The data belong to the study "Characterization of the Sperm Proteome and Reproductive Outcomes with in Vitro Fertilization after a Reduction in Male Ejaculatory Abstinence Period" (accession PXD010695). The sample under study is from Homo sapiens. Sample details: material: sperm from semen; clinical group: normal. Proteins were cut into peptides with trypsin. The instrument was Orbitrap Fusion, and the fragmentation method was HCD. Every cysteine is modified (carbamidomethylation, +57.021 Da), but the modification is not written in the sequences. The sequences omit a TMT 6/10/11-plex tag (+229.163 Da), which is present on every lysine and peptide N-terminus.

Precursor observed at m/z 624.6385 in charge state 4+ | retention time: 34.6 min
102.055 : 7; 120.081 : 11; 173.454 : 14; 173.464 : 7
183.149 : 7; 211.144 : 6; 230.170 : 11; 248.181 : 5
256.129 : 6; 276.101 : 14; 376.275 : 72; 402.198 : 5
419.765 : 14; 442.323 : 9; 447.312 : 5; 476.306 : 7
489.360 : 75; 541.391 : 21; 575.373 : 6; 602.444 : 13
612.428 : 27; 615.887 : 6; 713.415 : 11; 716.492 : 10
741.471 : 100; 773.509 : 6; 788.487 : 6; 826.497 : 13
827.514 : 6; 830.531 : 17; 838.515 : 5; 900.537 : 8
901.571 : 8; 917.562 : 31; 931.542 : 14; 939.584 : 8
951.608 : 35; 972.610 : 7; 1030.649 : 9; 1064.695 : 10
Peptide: VLVAEPLLTTAQISGGNLLK, near certain
Precursor error: +4.4 ppm
Share of listed intensity explained: 73%
Bond coverage: 14 of 19
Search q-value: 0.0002
From protein: Cilia- and flagella-associated protein 70 (CFAP70, Q5T0N1)
Location: 151-170
Species: Homo sapiens
Precursor neutral mass: 2494.525 Da
Peaks accounted for: 376.275 y1; 489.360 y2; 602.444 y3; 716.492 y4; 773.509 y5; 830.531 y6; 917.562 y7; 1030.649 y8; 442.323 b2; 541.391 b3; 612.428 b4; 741.471 b5; 951.608 b7; 1064.695 b8; 900.537 y7-NH3; 183.149 int. PL-CO; 211.144 int. PL; 402.198 int. TTAQ; 102.055 immonium E; 230.170 whole tag